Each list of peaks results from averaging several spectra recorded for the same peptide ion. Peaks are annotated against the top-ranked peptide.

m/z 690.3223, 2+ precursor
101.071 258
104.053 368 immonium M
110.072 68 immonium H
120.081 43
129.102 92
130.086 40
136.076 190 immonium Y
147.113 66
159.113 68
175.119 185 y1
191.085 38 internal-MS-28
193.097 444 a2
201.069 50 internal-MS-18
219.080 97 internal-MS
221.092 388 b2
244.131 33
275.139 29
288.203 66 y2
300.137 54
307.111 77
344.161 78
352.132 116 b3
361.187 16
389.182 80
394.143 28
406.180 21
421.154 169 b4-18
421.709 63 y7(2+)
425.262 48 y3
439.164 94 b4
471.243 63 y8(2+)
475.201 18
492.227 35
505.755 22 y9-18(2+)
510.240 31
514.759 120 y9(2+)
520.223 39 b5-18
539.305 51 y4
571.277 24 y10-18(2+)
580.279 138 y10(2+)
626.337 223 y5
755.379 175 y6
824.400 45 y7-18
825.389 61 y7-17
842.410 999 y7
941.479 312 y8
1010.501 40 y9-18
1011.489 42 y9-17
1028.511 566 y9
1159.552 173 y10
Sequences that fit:
* GYMSVSESNHLR (0.99)
PTMs: none | Residues the ladder does not order: G1-Y2

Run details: The sample comes from Escherichia coli. The spectra were recorded with HCD fragmentation.